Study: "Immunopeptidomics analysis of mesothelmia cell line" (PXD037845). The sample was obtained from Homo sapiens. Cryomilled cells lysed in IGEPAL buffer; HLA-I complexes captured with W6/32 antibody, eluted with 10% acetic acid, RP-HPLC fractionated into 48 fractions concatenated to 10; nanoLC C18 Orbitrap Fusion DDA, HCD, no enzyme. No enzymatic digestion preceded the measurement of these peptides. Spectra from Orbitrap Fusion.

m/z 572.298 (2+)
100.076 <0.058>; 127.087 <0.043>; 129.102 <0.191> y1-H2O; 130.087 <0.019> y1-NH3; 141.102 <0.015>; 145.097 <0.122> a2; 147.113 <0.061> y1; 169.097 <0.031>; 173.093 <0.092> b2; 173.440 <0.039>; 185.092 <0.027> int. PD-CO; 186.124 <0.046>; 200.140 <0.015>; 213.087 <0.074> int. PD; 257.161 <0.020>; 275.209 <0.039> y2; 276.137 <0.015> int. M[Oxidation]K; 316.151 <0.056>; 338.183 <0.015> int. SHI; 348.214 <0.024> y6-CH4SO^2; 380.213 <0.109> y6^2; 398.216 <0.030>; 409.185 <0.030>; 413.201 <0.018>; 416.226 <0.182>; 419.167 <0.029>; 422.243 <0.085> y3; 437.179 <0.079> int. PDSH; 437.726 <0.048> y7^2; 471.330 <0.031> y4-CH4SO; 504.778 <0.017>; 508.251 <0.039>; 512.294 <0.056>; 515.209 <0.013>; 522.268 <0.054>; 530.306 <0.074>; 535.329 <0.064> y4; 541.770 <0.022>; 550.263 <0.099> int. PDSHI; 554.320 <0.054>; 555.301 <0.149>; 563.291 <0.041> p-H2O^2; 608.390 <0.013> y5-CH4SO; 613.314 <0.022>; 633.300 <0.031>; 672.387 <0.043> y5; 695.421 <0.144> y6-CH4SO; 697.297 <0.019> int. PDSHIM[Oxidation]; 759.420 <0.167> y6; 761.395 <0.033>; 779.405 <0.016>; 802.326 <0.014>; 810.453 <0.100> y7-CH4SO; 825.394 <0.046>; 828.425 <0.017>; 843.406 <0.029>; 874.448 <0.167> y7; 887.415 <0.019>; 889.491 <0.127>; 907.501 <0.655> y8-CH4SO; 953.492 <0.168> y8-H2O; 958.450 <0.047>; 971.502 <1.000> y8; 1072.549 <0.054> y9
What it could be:
1. ATPDSHIM[Oxidation]KK: 99%
Modifications: oxidation on M8
Elemental formula: C48H82N14O16S
Intensity explained: 72%
Backbone bonds with an ion: 9 of 9
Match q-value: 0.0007
From protein: Cobalamin trafficking protein CblD (MMADHC, Q9H3L0)
Taxon: Homo sapiens